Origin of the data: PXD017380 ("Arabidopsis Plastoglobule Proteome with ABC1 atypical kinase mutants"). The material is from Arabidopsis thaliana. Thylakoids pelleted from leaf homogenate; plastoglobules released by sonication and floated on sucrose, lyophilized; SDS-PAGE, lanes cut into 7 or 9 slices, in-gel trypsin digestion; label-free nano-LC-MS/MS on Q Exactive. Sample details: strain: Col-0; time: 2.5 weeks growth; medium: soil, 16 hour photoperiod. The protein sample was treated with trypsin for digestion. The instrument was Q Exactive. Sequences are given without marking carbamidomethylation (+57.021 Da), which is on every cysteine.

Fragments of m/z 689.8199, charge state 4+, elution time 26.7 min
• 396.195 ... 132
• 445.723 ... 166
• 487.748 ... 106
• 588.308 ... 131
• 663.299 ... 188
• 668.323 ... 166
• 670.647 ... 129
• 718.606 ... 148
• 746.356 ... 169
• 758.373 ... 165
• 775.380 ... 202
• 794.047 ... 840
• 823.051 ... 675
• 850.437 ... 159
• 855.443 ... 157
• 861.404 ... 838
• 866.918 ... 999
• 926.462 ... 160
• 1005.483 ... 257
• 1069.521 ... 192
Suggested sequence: SSDSGSVEM(+15.99)KPTAESLEDVKDENASK
Match confidence: 0.90
Modifications: oxidation on M9
Chemical formula: C110H182N30O50S
Theoretical neutral mass: 2755.2342 Da
Error: +5.9 ppm
Intensity explained: 66%
Bond coverage: 7 of 25
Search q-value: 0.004
Source protein: Protein SHORT ROOT IN SALT MEDIUM 1 (RSA1, F4IS91)
Residues: 871-896
Organism: Arabidopsis thaliana
Precursor neutral mass: 2755.250 Da
Fragment annotation: y16^2 (866.918), y22^3 (794.047), y24^3 (861.404), y23^3 (823.051), y9 (1005.483), y6 (663.299), y7^2 (396.195)